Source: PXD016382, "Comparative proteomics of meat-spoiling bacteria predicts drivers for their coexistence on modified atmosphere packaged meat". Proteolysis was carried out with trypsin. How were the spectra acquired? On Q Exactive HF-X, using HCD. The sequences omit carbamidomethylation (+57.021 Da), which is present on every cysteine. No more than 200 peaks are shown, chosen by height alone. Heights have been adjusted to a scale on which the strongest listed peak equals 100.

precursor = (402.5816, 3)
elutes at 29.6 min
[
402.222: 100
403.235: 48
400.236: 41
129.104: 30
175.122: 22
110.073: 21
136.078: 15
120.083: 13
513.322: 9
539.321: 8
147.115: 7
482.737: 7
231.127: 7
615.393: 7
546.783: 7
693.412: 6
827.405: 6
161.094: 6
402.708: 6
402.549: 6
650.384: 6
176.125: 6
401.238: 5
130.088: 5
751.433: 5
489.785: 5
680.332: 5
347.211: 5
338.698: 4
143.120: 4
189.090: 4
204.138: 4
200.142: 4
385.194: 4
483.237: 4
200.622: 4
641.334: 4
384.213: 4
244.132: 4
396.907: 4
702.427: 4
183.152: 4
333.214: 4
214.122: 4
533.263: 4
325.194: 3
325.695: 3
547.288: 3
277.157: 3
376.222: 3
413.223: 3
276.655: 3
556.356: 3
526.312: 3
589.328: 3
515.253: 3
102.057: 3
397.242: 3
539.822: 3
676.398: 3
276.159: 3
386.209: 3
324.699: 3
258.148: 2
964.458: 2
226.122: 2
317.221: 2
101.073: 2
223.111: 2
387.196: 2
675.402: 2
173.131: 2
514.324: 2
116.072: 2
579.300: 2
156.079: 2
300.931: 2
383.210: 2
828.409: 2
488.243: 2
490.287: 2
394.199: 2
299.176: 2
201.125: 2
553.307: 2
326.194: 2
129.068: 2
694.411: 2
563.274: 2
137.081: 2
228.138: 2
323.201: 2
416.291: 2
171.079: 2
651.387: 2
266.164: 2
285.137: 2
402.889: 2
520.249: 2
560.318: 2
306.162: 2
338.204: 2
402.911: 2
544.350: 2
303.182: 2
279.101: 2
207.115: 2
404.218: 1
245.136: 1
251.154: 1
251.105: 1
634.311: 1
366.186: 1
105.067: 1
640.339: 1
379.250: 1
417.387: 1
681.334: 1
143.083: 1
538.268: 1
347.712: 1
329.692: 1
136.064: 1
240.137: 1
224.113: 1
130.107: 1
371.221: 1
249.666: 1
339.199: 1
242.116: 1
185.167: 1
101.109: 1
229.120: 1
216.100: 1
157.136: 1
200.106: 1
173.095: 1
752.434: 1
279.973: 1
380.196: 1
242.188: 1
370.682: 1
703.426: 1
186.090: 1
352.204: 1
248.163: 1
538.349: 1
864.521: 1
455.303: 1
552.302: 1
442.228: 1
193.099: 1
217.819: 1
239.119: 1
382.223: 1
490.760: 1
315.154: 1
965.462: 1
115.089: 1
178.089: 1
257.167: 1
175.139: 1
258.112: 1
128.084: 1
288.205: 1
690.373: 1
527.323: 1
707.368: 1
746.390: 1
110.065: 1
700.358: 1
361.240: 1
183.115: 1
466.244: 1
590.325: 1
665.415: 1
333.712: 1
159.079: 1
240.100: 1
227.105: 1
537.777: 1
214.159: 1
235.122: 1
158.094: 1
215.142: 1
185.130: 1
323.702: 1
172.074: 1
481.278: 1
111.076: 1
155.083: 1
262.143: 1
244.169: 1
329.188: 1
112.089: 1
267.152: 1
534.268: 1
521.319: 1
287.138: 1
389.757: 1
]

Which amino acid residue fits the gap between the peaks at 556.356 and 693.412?
The gap comes to 137.056. The residue that fits is histidine (H), residue mass 137.059.

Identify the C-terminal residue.
Residue: arginine (R).

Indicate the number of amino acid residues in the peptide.
10 residues.

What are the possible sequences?
- KVNITHLPQR | 0.99

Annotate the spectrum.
[(400.236, "y3"), (175.122, "y1"), (110.073, "Imm-H"), (513.322, "y4"), (539.321, "y9 2+"), (693.412, "b6"), (650.384, "y5"), (176.125, "y1 M+1"), (401.238, "y3 M+1"), (751.433, "y6"), (489.785, "y8 2+"), (347.211, "b6 2+"), (338.698, "b6-NH3 2+"), (200.622, "y3 2+"), (396.907, "prec-NH3 3+"), (325.194, "b3-NH3"), (376.222, "y6 2+"), (556.356, "b5"), (397.242, "prec-NH3 3+ M+1"), (539.822, "y9 2+ M+1"), (101.073, "Imm-Q"), (675.402, "b6-H2O"), (514.324, "y4 M+1"), (383.210, "y3-NH3"), (490.287, "y8 2+ M+1"), (201.125, "y3 2+ M+1"), (694.411, "b6 M+1"), (651.387, "y5 M+1"), (338.204, "b6-H2O 2+"), (303.182, "y2"), (347.712, "b6 2+ M+1"), (339.199, "b6-NH3 2+ M+1"), (101.109, "a1"), (752.434, "y6 M+1"), (352.204, "internal ITH"), (864.521, "y7"), (455.303, "b4"), (382.223, "y3-H2O"), (257.167, "y4 2+"), (158.094, "y1-NH3"), (111.076, "Imm-H M+1"), (329.188, "internal NIT"), (112.089, "Imm-R-NH3")]
Another precursor seems to contribute: IKHFFEQEK, 3+, precursor 402.55. Ions: y1 147.115, b2 242.188, y2 276.159, b3 379.250, y3 404.218, y4 533.263, y5 680.332, y6 827.405